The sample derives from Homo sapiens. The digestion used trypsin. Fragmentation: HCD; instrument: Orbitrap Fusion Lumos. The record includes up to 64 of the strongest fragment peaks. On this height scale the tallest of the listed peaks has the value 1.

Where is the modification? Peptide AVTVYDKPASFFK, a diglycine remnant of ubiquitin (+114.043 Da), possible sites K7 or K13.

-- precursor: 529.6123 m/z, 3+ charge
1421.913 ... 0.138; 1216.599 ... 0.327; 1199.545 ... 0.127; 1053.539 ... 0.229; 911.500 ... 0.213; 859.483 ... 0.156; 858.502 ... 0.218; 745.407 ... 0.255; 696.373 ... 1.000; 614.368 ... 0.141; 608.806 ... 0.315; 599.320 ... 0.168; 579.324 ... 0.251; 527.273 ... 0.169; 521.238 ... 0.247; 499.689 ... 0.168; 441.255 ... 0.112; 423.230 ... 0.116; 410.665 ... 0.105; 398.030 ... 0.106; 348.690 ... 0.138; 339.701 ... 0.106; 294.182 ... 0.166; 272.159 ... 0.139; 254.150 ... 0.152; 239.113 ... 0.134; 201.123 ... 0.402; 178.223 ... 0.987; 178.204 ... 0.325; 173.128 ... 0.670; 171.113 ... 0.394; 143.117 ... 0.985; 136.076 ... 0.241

y2+ at 294.182, y5+ at 599.320 and y6+ at 696.373: consistent with K7, not with K13. Answer: K7 (AVTVYDK(+114.04)PASFFK).

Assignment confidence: firm, 99%
Fragment annotation:
ion	m/z
y2+	294.182
y3+	441.255
y5+	599.320
y6+	696.373
y6++	348.690
y8+	1053.539
y8++	527.273
y9+	1216.599
y9++	608.806
b2+	171.113
b3+	272.159
b3-H2O+	254.150
a2+	143.117
int. VT-CO	173.128
int. VT	201.123
int. YDK(+114.04)	521.238
imm(Y)	136.076